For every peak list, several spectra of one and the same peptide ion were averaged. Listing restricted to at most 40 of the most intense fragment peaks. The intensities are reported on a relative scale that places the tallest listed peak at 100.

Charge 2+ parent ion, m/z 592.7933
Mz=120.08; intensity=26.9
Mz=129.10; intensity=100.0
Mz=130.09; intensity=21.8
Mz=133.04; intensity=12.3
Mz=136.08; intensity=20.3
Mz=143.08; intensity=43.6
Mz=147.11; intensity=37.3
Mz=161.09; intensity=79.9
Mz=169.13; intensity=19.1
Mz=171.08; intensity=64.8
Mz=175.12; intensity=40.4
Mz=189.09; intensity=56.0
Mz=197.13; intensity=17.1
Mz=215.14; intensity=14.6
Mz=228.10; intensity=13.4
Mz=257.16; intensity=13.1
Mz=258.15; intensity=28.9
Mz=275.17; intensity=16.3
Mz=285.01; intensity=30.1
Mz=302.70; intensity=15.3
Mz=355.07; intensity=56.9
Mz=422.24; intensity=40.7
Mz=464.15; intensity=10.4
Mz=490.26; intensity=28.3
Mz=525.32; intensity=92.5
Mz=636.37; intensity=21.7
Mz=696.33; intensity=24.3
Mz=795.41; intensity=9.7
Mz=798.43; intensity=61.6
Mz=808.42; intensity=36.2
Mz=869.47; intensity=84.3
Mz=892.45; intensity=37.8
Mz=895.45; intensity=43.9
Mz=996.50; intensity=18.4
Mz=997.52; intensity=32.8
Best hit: TSTSGDTLFQK
Match probability: 99%
Molecular formula: C50H81N13O20 | Calculated mass: 1183.5721 Da | Intensity explained: 50% | Cleavages seen: 7 of 10 | Source protein: Long-chain fatty acid transport protein (fadL, P10384) | Protein's organism: Escherichia coli | Residues whose order the peaks leave open: T1-S2, G5-D6, T7-L8
Peak annotations: 120.08 immonium F; 129.10 y1-H2O; 130.09 y1-NH3; 147.11 y1; 161.09 a2; 171.08 b2-H2O; 189.09 b2; 197.13 int. TL-H2O; 215.14 int. TL; 257.16 y2-H2O; 258.15 y2-NH3; 275.17 y2; 422.24 y3; 636.37 y5; 808.42 y7; 895.45 y8; 996.50 y9

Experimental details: Sample organism: Escherichia coli. The peptide ions were fragmented by HCD.